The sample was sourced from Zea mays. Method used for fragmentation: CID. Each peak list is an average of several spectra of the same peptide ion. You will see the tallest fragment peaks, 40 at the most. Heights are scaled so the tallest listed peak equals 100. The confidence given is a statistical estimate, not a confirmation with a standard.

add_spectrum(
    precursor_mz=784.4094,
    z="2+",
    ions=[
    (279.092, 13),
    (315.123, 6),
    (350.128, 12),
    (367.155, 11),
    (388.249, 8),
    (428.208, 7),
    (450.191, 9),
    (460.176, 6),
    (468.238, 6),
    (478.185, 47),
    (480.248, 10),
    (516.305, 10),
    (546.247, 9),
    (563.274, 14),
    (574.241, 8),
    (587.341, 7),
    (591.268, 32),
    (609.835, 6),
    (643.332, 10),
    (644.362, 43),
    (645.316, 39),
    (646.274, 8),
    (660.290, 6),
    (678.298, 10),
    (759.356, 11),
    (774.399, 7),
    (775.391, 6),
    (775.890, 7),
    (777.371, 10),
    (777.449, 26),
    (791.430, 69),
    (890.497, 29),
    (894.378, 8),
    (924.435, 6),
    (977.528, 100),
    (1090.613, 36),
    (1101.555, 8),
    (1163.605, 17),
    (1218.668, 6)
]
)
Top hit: YDAQISVFGAQLQK [0.99]
PTMs: none | Formula: C71H110N18O22 | Calculated monoisotopic mass: 1566.8042 Da
Assignments: y3 (388.249); y4 (516.305); y5 (587.341); y6 (644.362); y7 (791.430); y8 (890.497); y9 (977.528); y10 (1090.613); y11 (1218.668); y11++ (609.835); b2 (279.092); b3 (350.128); b4 (478.185); b5 (591.268); b6 (678.298); b7 (777.371); b8 (924.435); y7-NH3 (774.399); b4-H2O (460.176); b5-NH3 (574.241); b6-H2O (660.290); b7-H2O (759.356); a4 (450.191); a5 (563.274); p-H2O++ (775.391); p-NH3++ (775.890); internal-DAQ (315.123); internal-DAQI (428.208)